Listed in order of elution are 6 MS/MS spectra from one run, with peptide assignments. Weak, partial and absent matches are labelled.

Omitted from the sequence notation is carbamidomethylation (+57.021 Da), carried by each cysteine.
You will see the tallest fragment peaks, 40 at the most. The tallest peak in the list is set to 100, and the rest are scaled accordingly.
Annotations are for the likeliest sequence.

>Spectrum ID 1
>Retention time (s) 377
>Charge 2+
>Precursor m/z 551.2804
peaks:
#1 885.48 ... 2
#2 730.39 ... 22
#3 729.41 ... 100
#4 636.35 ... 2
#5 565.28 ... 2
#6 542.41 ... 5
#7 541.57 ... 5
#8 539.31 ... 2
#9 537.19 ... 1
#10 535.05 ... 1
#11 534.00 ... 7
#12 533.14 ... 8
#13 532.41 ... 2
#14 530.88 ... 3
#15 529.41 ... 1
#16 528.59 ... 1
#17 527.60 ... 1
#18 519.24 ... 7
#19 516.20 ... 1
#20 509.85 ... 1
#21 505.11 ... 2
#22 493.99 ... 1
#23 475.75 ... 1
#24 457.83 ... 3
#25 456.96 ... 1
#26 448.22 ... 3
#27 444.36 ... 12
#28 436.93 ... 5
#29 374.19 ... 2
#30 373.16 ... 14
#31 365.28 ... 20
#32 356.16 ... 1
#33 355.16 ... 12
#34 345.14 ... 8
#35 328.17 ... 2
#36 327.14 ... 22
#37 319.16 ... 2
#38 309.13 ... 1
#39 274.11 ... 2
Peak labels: 319.16 y(3); 448.22 y(4); 519.24 y(5); 729.41 y(7); 365.28 y(7)++; 373.16 b(4); 355.16 b(4)-H2O; 345.14 a(4); 356.16 b(4)-H2O isotope; 374.19 b(4) isotope; 730.39 y(7) isotope
Possible peptides:
#1 ESGVPLAEGSR - very strong, 99%
Backbone bonds with an ion: 4 of 10 | Protein's organism: Mus musculus

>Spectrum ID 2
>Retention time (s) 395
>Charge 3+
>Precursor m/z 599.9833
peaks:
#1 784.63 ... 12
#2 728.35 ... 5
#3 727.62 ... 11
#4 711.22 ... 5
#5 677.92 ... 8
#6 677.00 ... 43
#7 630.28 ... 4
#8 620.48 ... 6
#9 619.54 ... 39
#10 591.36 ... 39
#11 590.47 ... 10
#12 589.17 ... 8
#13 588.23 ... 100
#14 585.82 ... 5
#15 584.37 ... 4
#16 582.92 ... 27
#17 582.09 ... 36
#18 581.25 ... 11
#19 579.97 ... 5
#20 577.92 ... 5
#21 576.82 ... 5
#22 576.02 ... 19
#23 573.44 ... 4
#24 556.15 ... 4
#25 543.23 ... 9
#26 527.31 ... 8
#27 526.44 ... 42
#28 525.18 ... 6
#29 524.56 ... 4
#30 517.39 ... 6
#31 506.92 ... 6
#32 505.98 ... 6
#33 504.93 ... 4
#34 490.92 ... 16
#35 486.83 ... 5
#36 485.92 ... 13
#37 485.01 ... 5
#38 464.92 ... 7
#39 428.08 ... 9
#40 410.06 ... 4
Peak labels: 490.92 y(9)++; 526.44 y(10)++; 576.02 y(11)++; 619.54 y(12)++; 677.00 y(13)++; 727.62 y(14)++; 784.63 y(15)++; 428.08 b(4)-H2O; 543.23 b(5)-H2O; 630.28 b(6)-H2O
Possible peptides:
#1 ETNTDSVAPSPTVVRPK - strong, 90%
Backbone bonds with an ion: 7 of 16 | Protein's organism: Mus musculus

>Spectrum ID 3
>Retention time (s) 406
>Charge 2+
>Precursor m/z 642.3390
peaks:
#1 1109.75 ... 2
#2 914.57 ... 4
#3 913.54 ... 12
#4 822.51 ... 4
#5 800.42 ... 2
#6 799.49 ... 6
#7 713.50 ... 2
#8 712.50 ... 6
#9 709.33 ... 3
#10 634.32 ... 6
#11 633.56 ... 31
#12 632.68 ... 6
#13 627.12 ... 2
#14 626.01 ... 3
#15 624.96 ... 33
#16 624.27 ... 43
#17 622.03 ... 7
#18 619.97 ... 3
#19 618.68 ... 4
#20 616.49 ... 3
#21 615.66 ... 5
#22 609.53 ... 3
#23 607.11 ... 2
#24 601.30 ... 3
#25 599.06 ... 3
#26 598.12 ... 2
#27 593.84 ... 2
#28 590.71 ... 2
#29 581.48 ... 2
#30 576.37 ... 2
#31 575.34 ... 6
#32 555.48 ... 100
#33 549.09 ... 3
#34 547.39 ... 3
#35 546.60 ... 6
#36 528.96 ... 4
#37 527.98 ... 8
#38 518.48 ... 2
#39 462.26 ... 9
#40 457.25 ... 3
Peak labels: 462.26 y(4); 575.34 y(5); 712.50 y(6); 799.49 y(7); 913.54 y(8); 709.33 b(7); 822.51 b(8); 555.48 y(10)++ or b(11)++; 633.56 precursor-H2O++; 576.37 y(5) isotope; 713.50 y(6) isotope; 800.42 y(7) isotope; 914.57 y(8) isotope
Possible peptides:
#1 SSPVNSHLSLSR - very strong, 99%
Backbone bonds with an ion: 5 of 11 | Protein's organism: Mus musculus

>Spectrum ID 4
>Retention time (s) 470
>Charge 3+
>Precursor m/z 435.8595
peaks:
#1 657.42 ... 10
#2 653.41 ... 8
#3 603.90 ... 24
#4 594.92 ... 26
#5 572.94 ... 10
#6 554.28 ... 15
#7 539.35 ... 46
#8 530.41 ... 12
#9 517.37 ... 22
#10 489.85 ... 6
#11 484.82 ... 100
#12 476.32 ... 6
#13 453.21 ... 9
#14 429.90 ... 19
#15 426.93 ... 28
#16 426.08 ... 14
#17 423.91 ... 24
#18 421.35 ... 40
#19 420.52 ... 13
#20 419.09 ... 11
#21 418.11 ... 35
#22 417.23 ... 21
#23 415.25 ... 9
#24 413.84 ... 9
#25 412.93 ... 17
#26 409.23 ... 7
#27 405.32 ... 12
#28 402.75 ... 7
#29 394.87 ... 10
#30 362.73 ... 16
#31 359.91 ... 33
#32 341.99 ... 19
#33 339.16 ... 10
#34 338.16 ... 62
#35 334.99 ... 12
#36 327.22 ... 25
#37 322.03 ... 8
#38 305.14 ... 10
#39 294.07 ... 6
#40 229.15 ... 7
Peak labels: no ion series assigned
Possible peptides: no peptide assigned

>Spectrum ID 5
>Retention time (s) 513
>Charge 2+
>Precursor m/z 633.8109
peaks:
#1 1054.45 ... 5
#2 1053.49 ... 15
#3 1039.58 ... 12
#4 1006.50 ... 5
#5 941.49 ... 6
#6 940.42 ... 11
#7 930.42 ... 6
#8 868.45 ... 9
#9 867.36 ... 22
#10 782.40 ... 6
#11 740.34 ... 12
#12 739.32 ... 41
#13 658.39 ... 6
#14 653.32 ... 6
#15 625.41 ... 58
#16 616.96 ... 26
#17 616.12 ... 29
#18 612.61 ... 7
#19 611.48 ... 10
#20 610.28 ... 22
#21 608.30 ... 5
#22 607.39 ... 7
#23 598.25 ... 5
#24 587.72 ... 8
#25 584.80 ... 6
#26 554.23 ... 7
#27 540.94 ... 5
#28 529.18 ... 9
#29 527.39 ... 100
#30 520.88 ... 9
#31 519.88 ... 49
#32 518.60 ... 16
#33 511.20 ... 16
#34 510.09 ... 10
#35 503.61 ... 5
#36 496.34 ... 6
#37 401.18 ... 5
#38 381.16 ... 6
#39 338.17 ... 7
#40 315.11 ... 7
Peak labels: no ion series assigned
Possible peptides: unknown

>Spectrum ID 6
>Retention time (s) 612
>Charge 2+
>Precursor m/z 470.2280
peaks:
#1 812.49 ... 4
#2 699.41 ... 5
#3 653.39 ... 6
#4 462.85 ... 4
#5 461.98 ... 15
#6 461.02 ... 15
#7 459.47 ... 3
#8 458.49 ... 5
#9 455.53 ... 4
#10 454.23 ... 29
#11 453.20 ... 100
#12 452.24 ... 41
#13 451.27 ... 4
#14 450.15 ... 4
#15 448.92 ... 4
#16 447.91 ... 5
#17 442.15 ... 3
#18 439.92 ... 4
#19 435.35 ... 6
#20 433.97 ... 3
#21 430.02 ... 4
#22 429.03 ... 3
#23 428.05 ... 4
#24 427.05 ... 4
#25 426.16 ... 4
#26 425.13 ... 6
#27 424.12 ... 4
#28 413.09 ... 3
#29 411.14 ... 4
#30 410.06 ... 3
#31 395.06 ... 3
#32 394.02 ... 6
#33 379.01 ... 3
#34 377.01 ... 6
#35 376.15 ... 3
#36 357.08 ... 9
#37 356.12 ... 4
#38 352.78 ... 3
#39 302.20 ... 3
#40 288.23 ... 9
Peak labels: no ion series assigned
Possible peptides: unknown

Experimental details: Taxonomy: Mus musculus. Sample conditions: strain: Neuro2a; material: cells; treatment: biotin; extract: streptavidin pull-down, SDS-PAGE gel slice, in-gel trypsin digest; method: nanoLC C18, LTQ-Orbitrap Velos Pro, data-dependent CID. The protein sample was treated with trypsin for digestion. Expect fragment mass errors of up to 0.5 m/z.